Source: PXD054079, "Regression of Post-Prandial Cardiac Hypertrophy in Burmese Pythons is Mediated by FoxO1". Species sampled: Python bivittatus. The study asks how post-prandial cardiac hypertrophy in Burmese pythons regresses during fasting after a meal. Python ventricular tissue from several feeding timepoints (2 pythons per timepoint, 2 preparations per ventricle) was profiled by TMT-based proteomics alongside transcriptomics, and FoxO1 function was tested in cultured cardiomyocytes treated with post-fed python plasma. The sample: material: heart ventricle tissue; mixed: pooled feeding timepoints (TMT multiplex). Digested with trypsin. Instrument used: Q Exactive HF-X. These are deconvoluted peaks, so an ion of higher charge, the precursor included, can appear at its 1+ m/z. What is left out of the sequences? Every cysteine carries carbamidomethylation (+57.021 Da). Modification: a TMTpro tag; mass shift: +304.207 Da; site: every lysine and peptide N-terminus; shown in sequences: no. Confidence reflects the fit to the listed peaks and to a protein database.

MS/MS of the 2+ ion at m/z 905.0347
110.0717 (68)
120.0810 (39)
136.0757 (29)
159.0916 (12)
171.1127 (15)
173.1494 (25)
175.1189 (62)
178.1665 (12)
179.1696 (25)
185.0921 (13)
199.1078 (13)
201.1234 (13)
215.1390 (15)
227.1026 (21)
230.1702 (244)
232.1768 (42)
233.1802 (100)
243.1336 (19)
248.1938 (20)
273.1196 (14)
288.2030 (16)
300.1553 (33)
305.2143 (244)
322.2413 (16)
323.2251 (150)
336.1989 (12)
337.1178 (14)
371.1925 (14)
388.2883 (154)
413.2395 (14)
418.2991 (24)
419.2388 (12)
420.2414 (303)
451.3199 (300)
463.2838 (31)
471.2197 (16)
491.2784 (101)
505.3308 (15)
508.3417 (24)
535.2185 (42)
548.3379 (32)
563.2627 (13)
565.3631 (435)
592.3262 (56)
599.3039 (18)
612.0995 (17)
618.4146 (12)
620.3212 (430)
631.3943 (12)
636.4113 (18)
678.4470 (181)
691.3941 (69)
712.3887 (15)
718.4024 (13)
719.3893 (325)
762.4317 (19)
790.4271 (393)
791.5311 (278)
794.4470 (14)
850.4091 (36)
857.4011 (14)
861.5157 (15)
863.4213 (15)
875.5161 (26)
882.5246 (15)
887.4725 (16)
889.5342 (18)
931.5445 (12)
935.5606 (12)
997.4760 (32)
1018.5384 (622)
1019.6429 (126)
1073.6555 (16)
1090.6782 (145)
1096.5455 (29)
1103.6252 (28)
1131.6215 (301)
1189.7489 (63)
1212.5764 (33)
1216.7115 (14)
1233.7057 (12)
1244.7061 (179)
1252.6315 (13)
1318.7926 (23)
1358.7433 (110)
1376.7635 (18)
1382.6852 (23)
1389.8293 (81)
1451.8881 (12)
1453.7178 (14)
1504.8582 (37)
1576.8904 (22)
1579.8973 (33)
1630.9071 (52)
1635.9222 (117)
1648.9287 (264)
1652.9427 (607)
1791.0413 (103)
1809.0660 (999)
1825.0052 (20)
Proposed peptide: DAEVALDLINK (0.99)
Modified residues: only the fixed ones; Elemental formula: C68[13C]14H139N15[15N]4O25; Error: +0.4 ppm; Matched intensity: 67%; Backbone bonds with an ion: 9 of 10; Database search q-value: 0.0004; Protein's organism: Python bivittatus; Measured neutral mass: 1808.055 Da; Residues the ladder does not order: L6-D7
Identified fragments: 451.3199 (y1+); 565.3631 (y2+); 678.4470 (y3+); 791.5311 (y4+); 1019.6429 (y6+); 1090.6782 (y7+); 1189.7489 (y8+); 1318.7926 (y9+); 1389.8293 (y10+); 420.2414 (b1+); 491.2784 (b2+); 620.3212 (b3+); 719.3893 (b4+); 790.4271 (b5+); 1018.5384 (b7+); 1131.6215 (b8+); 1244.7061 (b9+); 1358.7433 (b10+); 548.3379 (y2-NH3+); 889.5342 (y5-NH3+); 1073.6555 (y7-NH3+); 463.2838 (a2+); 592.3262 (a3+); 691.3941 (a4+); 762.4317 (a5+); 1103.6252 (a8+); 1216.7115 (a9+); 1809.0660 (precursor+); 171.1127 (internal-VA); 300.1553 (internal-AEV); 371.1925 (internal-AEVA); 413.2395 (internal-EVAL); 305.2143 (whole tag)